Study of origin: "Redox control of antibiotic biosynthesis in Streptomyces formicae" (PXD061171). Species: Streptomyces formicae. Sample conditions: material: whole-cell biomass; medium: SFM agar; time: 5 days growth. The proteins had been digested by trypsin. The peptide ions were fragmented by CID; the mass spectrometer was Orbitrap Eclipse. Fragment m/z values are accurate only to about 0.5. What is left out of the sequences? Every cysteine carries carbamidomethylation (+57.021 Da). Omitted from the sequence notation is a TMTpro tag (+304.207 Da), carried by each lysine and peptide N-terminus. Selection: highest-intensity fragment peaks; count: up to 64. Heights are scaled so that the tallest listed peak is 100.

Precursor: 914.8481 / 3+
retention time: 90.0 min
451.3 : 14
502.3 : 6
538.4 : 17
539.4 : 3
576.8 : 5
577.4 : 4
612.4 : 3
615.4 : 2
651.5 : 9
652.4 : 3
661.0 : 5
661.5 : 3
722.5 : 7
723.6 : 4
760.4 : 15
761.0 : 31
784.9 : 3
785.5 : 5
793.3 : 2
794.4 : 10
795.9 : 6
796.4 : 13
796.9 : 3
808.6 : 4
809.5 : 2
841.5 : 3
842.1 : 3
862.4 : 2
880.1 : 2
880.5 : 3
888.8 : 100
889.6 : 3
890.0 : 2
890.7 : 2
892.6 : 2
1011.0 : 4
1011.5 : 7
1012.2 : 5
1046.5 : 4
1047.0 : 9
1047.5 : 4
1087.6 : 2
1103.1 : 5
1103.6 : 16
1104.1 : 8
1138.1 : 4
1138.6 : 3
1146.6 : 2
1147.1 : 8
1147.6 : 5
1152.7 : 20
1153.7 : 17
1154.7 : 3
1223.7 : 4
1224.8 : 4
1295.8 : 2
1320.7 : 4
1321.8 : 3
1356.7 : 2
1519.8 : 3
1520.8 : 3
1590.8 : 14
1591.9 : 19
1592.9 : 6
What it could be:
1. DFQLVGEQVQAAPYGIAISK, probability 0.99
Modifications: only the fixed ones
Molecular formula: C113[13C]14H202N26[15N]4O36
Theoretical neutral mass: 2741.5249 Da
Error: -0.9 ppm
Backbone bonds with an ion: 9 of 19
From protein: Putative arginine/ornithine binding protein (KY5_5402c, A0A291QF40)
Position in protein: 254-273
Order taken from the database: D1-L4, V5-V9, Q10-A11, P13-Y14, G15-I16
Matched peaks: 451.3 [y1]; 538.4 [y2]; 576.8 [y8^2]; 612.4 [y9^2]; 651.5 [y3]; 652.4 [y3 M+1]; 722.5 [y4]; 723.6 [y4 M+1]; 760.4 [b11^2]; 795.9 [b12^2]; 808.6 [b4]; 809.5 [b4 M+1]; 892.6 [y6]; 1011.0 [b16^2]; 1047.0 [b17^2]; 1103.1 [b18^2]; 1146.6 [b19^2]; 1152.7 [y8]; 1153.7 [y8 M+1]; 1223.7 [y9]; 1320.7 [b9]; 1321.8 [b9 M+1]; 1519.8 [b11]; 1520.8 [b11 M+1]; 1590.8 [b12]